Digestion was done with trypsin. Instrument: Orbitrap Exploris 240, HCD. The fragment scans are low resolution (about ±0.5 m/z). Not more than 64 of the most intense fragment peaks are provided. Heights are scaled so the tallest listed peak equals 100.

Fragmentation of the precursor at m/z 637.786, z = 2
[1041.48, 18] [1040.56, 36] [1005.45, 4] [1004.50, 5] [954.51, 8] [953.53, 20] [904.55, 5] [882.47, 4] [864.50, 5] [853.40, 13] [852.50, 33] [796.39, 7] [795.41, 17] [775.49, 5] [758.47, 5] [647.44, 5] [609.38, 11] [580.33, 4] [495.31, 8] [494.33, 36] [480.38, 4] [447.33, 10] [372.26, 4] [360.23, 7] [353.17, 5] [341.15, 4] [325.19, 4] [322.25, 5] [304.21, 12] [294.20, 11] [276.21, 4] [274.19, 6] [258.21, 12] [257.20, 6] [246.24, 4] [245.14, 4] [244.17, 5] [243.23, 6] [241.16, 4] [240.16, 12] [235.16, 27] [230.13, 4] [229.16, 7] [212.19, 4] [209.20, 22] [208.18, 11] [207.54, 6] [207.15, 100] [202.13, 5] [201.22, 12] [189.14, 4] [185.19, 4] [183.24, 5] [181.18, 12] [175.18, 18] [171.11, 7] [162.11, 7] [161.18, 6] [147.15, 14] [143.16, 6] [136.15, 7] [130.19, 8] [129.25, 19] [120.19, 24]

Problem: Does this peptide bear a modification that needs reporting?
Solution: No modifications to list.

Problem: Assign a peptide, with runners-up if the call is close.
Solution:
#1 SFSTGGEDGYVR | 99%

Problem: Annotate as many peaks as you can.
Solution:
175.18,y1
274.19,y2
494.33,y4
609.38,y5
795.41,y7
852.50,y8
953.53,y9
1040.56,y10
235.16,b2
322.25,b3
480.38,b5
257.20,y2-NH3
304.21,b3-H2O
207.15,a2
294.20,a3
120.19,F immonium
136.15,Y immonium
495.31,y4 iso1
796.39,y7 iso1
853.40,y8 iso1
954.51,y9 iso1
1041.48,y10 iso1

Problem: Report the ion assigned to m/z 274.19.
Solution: The signal at m/z 274.19 is annotated y2: the last 2 residues (VR), charge 1+.